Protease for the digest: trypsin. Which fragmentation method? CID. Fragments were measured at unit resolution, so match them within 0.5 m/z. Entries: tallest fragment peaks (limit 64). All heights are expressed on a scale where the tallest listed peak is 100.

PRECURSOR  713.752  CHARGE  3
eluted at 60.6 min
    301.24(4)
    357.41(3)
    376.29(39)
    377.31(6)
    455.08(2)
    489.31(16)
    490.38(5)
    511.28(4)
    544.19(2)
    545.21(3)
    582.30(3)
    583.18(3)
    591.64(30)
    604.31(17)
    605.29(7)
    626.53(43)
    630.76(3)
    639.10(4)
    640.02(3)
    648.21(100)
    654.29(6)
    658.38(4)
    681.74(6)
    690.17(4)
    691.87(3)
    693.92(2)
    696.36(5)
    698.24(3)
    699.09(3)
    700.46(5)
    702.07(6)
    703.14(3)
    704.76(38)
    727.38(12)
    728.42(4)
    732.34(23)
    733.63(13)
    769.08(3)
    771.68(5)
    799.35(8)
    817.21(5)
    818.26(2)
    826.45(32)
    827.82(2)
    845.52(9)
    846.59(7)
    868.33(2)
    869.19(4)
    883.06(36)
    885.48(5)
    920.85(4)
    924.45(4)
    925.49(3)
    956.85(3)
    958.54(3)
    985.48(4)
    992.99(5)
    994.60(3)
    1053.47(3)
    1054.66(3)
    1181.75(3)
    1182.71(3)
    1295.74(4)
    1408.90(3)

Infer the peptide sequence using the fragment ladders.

Neutral mass 2138.234 Da (precursor m/z 713.752, 3+).

y ladder, read from the C-terminal end, beginning with water plus a proton (19.018):
y1 376.29: +357.27 = K(+229.16)
y2 489.31: +113.02 = L/I
y3 604.31: +115.00 = D
y4 732.34: +128.03 = Q
y5 845.52: +113.18 = L/I
y6 958.54: +113.02 = L/I
Mass difference, last y ion to MH+: 1180.70 = unidentified residues

The b ladder begins at 1.007 (a proton) and is read from the N-terminus:
b1 301.24: +300.23 = A with the terminal +229.16
b3 511.28: +210.04 = tentatively L/I + P, order unknown
b4 626.53: +115.25 = D
b5 727.38: +100.85 = T
b ion 1053.47: +326.09 = possibly Y + Y

From b 1053.47, y 958.54 and the neutral mass: 128.24 = Q

The steps fix [+229.1629]-A[210.04]DT[326.09]QLLQDLK[+229.1629], where a mass stands for residues that they leave open. L = Leu or Ile.

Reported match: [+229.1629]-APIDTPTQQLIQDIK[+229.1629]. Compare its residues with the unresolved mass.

Gap 210.04 -> PI (210.137)
Gap 326.09 -> PTQ (326.159)
Whole peptide: calculated 2138.235 Da, measured 2138.234.

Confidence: almost certain
Annotated peaks:
| m/z | ion |
|---|---|
| 301.24 | b1 |
| 376.29 | y1 |
| 377.31 | y1 iso1 |
| 489.31 | y2 |
| 490.38 | y2 iso1 |
| 511.28 | b3 |
| 582.30 | b9-H2O²⁺ |
| 591.64 | b9²⁺ |
| 604.31 | y3 |
| 605.29 | y3 iso1 |
| 626.53 | b4 |
| 648.21 | b10²⁺ |
| 658.38 | y9²⁺ |
| 704.76 | b11²⁺ |
| 727.38 | b5 |
| 728.42 | b5 iso1 |
| 732.34 | y4 |
| 826.45 | b13²⁺ |
| 845.52 | y5 |
| 958.54 | y6 |
| 1053.47 | b8 |